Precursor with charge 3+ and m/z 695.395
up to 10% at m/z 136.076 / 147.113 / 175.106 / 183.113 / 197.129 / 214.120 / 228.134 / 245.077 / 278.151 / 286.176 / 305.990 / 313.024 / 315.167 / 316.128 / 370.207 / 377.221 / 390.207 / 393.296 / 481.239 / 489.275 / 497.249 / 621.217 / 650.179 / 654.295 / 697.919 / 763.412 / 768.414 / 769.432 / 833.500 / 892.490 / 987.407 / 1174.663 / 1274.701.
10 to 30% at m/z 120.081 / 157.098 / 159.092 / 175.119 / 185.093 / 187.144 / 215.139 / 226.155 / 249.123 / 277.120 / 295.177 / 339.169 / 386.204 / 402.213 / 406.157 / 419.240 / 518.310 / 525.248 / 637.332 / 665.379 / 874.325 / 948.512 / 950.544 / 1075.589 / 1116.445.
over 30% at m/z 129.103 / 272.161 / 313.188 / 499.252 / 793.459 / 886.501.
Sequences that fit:
- SPKGEPVLRDIVQFVPFR	confident
Chemical formula: C97H154N26O25; Monoisotopic mass: 2083.1578 Da; Share of listed intensity explained: 43%; Backbone bonds with an ion: 8 of 17; Precursor neutral mass: 2083.163 Da; Residues the ladder does not order: S1-P2, P6-Q13, P16-F17
Ions assigned:
499.252	b_5+
793.459	y_13++
886.501	y_15++
313.188	b_3+
157.098	b_3++
665.379	y_5+
185.093	b_2+
419.240	y_3+
226.155	internal PK
120.081	imm F
175.119	y_1+
295.177	b_3-H2O+
402.213	y_3-NH3+
518.310	y_4+
950.544	y_16++
481.239	b_5-H2O+
315.167	internal KGE
1274.701	b_12-NH3+
1174.663	b_11-H2O+
197.129	internal PV
228.134	internal VQ
370.207	b_4+

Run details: The sample material stems from Homo sapiens. The peptides come from proteins digested with trypsin. How were the ions fragmented? By HCD.